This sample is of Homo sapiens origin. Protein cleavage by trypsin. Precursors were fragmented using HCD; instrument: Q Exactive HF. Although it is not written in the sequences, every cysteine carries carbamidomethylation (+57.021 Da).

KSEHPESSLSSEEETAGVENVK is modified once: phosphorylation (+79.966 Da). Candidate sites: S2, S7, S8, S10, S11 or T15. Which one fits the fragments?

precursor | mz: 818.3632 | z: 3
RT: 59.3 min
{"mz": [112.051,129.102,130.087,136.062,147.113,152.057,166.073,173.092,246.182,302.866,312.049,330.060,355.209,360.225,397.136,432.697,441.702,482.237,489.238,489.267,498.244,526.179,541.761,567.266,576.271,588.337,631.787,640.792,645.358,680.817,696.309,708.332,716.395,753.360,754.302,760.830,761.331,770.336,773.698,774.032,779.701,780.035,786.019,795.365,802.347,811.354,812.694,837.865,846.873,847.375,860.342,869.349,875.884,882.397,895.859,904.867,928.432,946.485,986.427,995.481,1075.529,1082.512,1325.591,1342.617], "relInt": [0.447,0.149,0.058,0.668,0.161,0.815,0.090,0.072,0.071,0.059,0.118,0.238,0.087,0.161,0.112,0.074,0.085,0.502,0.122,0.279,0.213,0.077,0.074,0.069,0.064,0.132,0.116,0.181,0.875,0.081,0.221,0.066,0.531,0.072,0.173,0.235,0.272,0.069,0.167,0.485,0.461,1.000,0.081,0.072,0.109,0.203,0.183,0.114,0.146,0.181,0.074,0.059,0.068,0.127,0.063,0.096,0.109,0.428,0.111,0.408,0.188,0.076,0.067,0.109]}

b10²⁺ at 541.761 and b10 at 1082.512 will fit S11 but will not fit S10. Judged by b9²⁺ at 498.244, b8 at 882.397 and b9 at 995.481, the fit is to S11 and not to S8. Evidence: b9²⁺ at 498.244, b8 at 882.397 and b9 at 995.481. Fits S11. Does not fit S7. Site: S11. Peptide: KSEHPESSLSS(+79.97)EEETAGVENVK.

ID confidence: confident, 98%
Peak identities: 147.113: y1; 246.182: y2; 360.225: y3; 489.267: y4; 588.337: y5; 645.358: y6; 716.395: y7; 946.485: y9; 1075.529: y10; 986.427: y18²⁺; 173.092: b3²⁺; 482.237: b4; 708.332: b6; 795.365: b7; 882.397: b8; 441.702: b8²⁺; 995.481: b9; 498.244: b9²⁺; 1082.512: b10; 541.761: b10²⁺; 754.302: b13²⁺; 869.349: b15²⁺; 904.867: b16²⁺; 129.102: y1-H2O; 130.087: y1-NH3; 680.817: y13-H3PO4²⁺; 432.697: b8-H2O²⁺; 489.238: b9-H2O²⁺; 576.271: b11-H3PO4²⁺; 640.792: b12-H3PO4²⁺; 860.342: b15-H2O²⁺; 895.859: b16-H2O²⁺; 812.694: parent-NH3³⁺